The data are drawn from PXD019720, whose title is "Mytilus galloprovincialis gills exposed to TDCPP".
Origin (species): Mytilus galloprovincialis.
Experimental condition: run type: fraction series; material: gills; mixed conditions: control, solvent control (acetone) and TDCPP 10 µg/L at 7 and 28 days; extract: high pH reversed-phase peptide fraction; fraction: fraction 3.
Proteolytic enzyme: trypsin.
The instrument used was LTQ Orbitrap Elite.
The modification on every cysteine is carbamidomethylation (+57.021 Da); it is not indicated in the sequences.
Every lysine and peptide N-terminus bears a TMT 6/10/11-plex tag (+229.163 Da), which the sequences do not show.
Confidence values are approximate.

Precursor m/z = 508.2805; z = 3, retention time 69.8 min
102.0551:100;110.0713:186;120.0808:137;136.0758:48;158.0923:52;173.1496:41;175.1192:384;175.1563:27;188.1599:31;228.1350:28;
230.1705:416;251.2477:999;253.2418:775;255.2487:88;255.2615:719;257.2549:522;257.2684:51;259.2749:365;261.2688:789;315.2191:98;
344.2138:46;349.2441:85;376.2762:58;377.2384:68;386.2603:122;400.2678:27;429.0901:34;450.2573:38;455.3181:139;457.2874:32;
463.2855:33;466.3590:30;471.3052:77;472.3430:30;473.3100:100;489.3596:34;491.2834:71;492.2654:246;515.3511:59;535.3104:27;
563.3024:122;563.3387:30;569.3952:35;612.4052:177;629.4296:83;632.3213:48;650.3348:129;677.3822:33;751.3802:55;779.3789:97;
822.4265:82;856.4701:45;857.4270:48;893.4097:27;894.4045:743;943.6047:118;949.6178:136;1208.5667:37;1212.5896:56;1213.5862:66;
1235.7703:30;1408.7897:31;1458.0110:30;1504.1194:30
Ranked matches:
* FDASEDPKR, probability 0.99
Modified residues: only the fixed ones | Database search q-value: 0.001 | Neutral mass: 1521.820 Da | Order not fixed by the main ion series: P7-K8
Identified fragments:
- y1, 175.1192
- y3, 629.4296
- y3^2, 315.2191
- b1, 377.2384
- b2, 492.2654
- b3, 563.3024
- b4, 650.3348
- b5, 779.3789
- b6, 894.4045
- y1-17, 158.0923
- y2-17, 515.3511
- y3-17, 612.4052
- y5-17, 856.4701
- b4-18, 632.3213
- a1, 349.2441
- a3, 535.3104
- a5, 751.3802
- immonium E, 102.0551
- immonium F, 120.0808
- whole tag, 230.1705